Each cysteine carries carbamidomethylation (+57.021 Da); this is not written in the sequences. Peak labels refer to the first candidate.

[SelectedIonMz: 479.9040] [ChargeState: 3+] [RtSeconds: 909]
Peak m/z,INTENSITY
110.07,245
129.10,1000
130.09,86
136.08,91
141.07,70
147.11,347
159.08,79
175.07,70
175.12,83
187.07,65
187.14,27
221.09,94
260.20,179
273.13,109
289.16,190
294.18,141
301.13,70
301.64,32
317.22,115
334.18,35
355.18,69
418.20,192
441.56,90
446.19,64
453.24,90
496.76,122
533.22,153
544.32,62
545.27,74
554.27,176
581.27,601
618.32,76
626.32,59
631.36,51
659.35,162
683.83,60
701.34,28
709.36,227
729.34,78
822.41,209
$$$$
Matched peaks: immonium Y 136.08; internal-EG-CO 159.08; a2 175.07; y1 175.12; internal-EG 187.07; y3 289.16; y6²⁺ 355.18; y4 418.20; y12³⁺ 441.56; b4 446.19; y8²⁺ 453.24; y9²⁺ 496.76; b5 533.22; y10-H2O²⁺ 545.27; y10²⁺ 554.27; y5 581.27; y11²⁺ 618.32; a7 701.34; y6 709.36; b7 729.34
Putative IDs:
- DSKDSPVKYEGGR [0.99]
Modified residues: none
Formula: C60H96N18O23
Calculated mass: 1436.6896 Da
Mass error: +0.4 ppm
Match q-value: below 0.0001
Protein: Protein disulfide-isomerase (A0A7M7G183)
Species: Nasonia vitripennis
Neutral mass: 1436.690 Da
Stretches of unproven order: P6-V7

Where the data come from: organism=Nasonia vitripennis. Digested with trypsin. Analysis was carried out on Q Exactive HF.